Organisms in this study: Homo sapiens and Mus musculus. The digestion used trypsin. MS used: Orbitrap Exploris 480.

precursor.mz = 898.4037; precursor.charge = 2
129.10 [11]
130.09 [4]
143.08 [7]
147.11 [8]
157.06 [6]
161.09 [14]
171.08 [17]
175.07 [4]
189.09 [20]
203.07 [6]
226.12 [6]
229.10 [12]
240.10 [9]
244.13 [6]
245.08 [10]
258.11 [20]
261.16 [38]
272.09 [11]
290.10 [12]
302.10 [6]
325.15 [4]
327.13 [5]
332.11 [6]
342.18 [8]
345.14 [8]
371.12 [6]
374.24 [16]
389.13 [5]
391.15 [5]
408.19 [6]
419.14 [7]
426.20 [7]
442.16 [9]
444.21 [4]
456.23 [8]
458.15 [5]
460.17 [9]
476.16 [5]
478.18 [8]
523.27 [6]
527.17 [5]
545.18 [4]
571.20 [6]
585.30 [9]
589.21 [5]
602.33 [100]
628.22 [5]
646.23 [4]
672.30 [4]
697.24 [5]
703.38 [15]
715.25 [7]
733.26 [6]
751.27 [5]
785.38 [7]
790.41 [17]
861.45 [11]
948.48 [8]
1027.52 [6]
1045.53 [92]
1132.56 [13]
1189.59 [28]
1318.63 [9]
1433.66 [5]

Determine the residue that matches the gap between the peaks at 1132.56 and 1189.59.
That is a gap of 57.03, so it matches glycine (G) (residue mass 57.02).

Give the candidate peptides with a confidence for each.
STSSDEGSPSASTPMINK
Match confidence: 99%
Alternative assignments: none close

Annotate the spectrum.
y1-H2O = 129.10, y1-NH3 = 130.09, y1 = 147.11, internal-SS-H2O = 157.06, a2 = 161.09, b2-H2O = 171.08, internal-SS = 175.07, b2 = 189.09, internal-SD = 203.07, internal-PM = 229.10, y2-NH3 = 244.13, internal-DE = 245.08, b3-H2O = 258.11, y2 = 261.16, internal-SSD-H2O = 272.09, internal-SSD = 290.10, internal-DEG = 302.10, internal-SDE = 332.11, internal-PMI = 342.18, b4-H2O = 345.14, y3 = 374.24, internal-SDEG = 389.13, internal-TSSD = 391.15, internal-SSDE = 419.14, internal-PSAST = 444.21, internal-PMIN = 456.23, b5-H2O = 460.17, b5 = 478.18, y10^2 = 523.27, y5-NH3 = 585.30, b6-H2O = 589.21, y5 = 602.33, b7-H2O = 646.23, y6 = 703.38, b8-H2O = 733.26, b8 = 751.27, y7 = 790.41, y8 = 861.45, y9 = 948.48, y10-H2O = 1027.52, y10 = 1045.53, y11 = 1132.56, y12 = 1189.59, y13 = 1318.63, y14 = 1433.66

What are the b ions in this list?
b2, b5 and b8.

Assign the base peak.
Identity of m/z 602.33: y5 - the last 5 residues (PMINK), charge 1+.